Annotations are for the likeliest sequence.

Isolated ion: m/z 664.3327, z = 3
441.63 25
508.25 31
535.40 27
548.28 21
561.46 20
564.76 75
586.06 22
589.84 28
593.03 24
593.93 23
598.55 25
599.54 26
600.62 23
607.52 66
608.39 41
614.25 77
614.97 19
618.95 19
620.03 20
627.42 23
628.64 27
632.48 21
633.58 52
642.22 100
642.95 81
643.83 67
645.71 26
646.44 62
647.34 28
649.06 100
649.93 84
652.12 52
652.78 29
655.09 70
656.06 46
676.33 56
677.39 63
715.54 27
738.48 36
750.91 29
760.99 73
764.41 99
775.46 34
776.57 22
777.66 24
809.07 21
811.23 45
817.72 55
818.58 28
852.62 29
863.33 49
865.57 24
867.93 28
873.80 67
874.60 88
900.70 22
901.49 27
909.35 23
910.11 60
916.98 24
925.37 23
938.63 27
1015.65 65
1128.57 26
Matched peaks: 548.28 [y4], 677.39 [y5 +E], 764.41 [y6 +S], 863.33 [y7 +V], 632.48 [y11^2+], 874.60 [y15^2+], 1015.65 [b9], 508.25 [b9^2+], 1128.57 [b10 +I], 564.76 [b10^2+], 614.25 [b5 or b11^2+]
Likeliest peptide: (+43.01)-AERTLNTADIVSEWSQK, medium
Observed mass: 1989.976 Da

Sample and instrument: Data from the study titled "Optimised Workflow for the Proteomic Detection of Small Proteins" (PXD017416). organism=Bacillus subtilis subsp. subtilis str. 168. Conditions of this sample: strain: 168 trp+; material: cells; extract: Lys-C digest; method: LTQ Orbitrap Elite, CID. Fragmentation was done with CID. The fragment scans are low resolution (about ±0.5 m/z).